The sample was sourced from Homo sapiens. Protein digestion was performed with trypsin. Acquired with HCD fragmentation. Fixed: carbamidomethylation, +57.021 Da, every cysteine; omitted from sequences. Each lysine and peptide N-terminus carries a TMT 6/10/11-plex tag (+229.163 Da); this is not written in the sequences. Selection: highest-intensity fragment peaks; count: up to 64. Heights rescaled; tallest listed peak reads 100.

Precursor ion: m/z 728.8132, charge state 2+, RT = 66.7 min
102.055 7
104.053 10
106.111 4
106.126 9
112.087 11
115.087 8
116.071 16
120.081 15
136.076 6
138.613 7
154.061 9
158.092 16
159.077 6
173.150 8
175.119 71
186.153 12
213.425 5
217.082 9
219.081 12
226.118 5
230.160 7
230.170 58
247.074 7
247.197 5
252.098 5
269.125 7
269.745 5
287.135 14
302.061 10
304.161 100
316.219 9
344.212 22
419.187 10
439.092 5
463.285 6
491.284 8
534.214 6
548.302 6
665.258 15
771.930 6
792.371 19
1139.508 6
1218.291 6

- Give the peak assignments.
  102.055 (imm. E) | 104.053 (imm. M) | 112.087 (imm. R-NH3) | 120.081 (imm. F) | 158.092 (y1-NH3) | 175.119 (y1) | 219.081 (internal DM-CO) | 230.170 (intact tag) | 247.074 (internal DM) | 287.135 (y2-NH3) | 304.161 (y2) | 316.219 (a1) | 344.212 (b1) | 419.187 (y3) | 463.285 (a2) | 491.284 (b2) | 534.214 (y4) | 548.302 (b3) | 665.258 (y5) | 792.371 (b5)

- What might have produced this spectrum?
  NFGEDMDDER (confidence 99%)

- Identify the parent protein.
  Polyadenylate-binding protein 1 (PABPC1, P11940), residues 197 to 206; it is shared, with other genes numbering 1.